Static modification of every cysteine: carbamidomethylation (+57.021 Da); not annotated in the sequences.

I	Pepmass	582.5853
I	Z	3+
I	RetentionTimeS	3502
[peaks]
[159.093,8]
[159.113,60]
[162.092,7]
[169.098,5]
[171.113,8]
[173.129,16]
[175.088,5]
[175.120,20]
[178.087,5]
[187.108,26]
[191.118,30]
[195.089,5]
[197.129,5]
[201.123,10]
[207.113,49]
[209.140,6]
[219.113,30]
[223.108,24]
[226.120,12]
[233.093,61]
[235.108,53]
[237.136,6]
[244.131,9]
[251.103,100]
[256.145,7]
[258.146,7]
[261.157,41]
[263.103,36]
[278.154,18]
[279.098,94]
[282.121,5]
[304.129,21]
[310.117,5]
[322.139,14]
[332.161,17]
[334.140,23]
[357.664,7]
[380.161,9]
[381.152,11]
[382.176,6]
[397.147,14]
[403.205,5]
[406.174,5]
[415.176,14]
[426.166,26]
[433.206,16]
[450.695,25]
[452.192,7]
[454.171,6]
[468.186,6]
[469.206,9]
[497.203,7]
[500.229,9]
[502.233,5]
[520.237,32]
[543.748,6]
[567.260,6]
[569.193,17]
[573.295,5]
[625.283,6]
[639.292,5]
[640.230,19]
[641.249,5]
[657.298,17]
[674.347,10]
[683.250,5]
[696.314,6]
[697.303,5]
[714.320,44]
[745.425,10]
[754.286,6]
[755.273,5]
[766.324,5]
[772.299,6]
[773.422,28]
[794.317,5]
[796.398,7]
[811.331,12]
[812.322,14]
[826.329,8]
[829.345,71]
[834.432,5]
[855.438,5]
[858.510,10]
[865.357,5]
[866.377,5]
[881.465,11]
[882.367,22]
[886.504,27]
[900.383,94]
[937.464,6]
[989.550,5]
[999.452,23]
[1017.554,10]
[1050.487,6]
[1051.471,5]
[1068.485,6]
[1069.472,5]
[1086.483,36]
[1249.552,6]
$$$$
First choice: YDFAYSVADGHSGDNK
Assignment confidence: near certain
Mods: none
Formula: C76H104N20O28
Theoretical neutral mass: 1744.7329 Da
Share of listed intensity explained: 69%
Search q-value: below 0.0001
Precursor neutral mass: 1744.734 Da
Order not fixed by the main ion series: Y1-D2, G13-D14, N15-K16
Fragment annotation:
251.103  a2
900.383  y9
279.098  b2
829.345  y8
159.113  int(SV-CO)
235.108  int(AY)
207.113  int(AY-CO)
714.320  y7
261.157  y2
263.103  int(DF)
1086.483  y11
520.237  y5
219.113  int(FA)
191.118  int(FA-CO)
187.108  int(SV)
426.166  b3
450.695  y9 2+
334.140  int(DFA)
999.452  y10
882.367  y9-H2O
304.129  int(AYS-H2O)
657.298  y6
433.206  y4
322.139  int(AYS)
397.147  int(DGHS)
812.322  y8-NH3
415.176  y8 2+
811.331  y8-H2O
381.152  int(ADGH)
244.131  y2-NH3
500.229  y10 2+
469.206  a4
171.113  int(VA)
258.146  int(SVA)
357.664  y7 2+
497.203  b4
382.176  int(FAY)
543.748  y11 2+
1249.552  y12
696.314  y7-H2O
625.283  y12 2+
310.117  int(DGH)
195.089  int(GH)
639.292  y6-H2O
282.121  int(GHS)
406.174  y8-H2O 2+
169.098  int(SV-H2O)

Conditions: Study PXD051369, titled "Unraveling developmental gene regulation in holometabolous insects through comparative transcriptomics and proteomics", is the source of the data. The sample originates from Bombyx mori. Sample details: material: whole animal; time: pupa, day 3 post-pupation; stage: pupa. Proteolysis: trypsin. Peptides were fragmented with HCD and the spectra were recorded on Orbitrap Exploris 480.